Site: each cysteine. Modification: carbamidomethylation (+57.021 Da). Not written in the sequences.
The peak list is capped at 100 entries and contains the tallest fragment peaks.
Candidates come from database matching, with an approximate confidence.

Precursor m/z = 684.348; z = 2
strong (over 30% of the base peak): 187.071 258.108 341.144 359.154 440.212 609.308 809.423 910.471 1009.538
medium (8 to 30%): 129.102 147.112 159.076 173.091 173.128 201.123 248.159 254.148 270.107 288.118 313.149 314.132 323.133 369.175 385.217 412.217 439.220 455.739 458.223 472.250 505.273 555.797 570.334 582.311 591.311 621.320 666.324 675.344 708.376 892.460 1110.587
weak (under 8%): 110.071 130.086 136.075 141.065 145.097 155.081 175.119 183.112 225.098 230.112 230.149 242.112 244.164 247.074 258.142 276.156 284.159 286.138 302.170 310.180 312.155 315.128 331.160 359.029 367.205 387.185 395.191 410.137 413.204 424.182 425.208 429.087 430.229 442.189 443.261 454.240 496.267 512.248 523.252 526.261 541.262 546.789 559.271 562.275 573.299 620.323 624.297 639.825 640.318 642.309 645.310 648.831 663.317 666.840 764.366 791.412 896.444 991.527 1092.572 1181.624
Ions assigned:
  147.112 y_1
  248.159 y_2
  385.217 y_3
  472.250 y_4
  609.308 y_5
  708.376 y_6
  809.423 y_7
  910.471 y_8
  455.739 y_8++
  1009.538 y_9
  505.273 y_9++
  1110.587 y_10
  555.797 y_10++
  1181.624 y_11
  591.311 y_11++
  648.831 y_12++
  187.071 b_2
  258.108 b_3
  359.154 b_4
  458.223 b_5
  559.271 b_6
  896.444 b_9
  129.102 y_1-H2O
  130.086 y_1-NH3
  230.149 y_2-H2O
  367.205 y_3-H2O
  454.240 y_4-H2O
  791.412 y_7-H2O
  892.460 y_8-H2O
  991.527 y_9-H2O
  496.267 y_9-H2O++
  1092.572 y_10-H2O
  546.789 y_10-H2O++
  582.311 y_11-H2O++
  639.825 y_12-H2O++
  640.318 y_12-NH3++
  341.144 b_4-H2O
  440.212 b_5-H2O
  541.262 b_6-H2O
  642.309 b_7-H2O
  159.076 a_2
  230.112 a_3
  331.160 a_4
  430.229 a_5
  675.344 precursor-H2O++
  145.097 AT-CO internal
  155.081 AT-H2O internal
  173.091 AT internal
  173.128 TV-CO internal
  183.112 TV-H2O internal
  201.123 TV internal
  225.098 HS internal
  270.107 DAT-H2O internal
  284.159 TVT-H2O internal
  288.118 DAT internal
  302.170 TVT internal
  387.185 DATV internal
  110.071 Imm-H
What it could be: {"ADATVTTVHSHTK": "99%"}
Molecular formula: C57H94N18O21; Observed mass: 1366.681 Da; Order not fixed by the main ion series: none

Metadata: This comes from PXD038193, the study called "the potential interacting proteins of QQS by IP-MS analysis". Biological source: Arabidopsis thaliana. The study looks for proteins that interact with QQS in Arabidopsis anthers at flower stages 12-15. Anthers from plants overexpressing tagged QQS (35S:QQS-Flag or 35S:QQS-GFP) and from wild type were immunoprecipitated with anti-FLAG or anti-GFP and analysed by MS. Wild type serves as the background control for each tag. Experimental condition: material: anthers; time: flower stage 12-15; genotype: QQS overexpression (35S:QQS-Flag); extract: anti-FLAG immunoprecipitation. The protease used was trypsin. Mass spectrometer: LTQ. Fragmentation method: HCD.